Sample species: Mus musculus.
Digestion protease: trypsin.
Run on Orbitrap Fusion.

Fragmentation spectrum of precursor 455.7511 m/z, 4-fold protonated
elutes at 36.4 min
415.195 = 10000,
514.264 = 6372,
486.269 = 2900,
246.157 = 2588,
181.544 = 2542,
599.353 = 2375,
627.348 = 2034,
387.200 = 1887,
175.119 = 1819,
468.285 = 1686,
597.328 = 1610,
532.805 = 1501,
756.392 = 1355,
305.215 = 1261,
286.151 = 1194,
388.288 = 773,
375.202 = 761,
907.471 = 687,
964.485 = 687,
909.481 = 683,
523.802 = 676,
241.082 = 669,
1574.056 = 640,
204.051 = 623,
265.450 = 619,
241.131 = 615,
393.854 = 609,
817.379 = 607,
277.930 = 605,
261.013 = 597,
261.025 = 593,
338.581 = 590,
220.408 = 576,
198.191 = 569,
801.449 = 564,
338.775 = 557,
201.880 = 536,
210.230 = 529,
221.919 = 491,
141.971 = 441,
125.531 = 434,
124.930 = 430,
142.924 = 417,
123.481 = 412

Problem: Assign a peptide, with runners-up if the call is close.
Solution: REEVLEEGAK[TMTpro]EAR
Chance of being right: 99%

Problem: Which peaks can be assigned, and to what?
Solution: y1 (175.119), y2 (246.157), y3 (375.202), y6++ (468.285), y7++ (532.805), y8++ (597.328), b2 (286.151), b3 (415.195), b4 (514.264), b5 (627.348), b6 (756.392), y7-H2O++ (523.802), a3 (387.200), a4 (486.269), a5 (599.353), intact tag (305.215)

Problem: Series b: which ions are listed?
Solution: b2, b3, b4, b5 and b6.

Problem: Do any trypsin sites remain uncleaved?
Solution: 2 left uncut: after R1 and K10.

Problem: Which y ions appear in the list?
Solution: y1, y2, y3, y6, y7 and y8.

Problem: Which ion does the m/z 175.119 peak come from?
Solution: The m/z 175.119 peak is y1, meaning the last residue (R), charge 1+.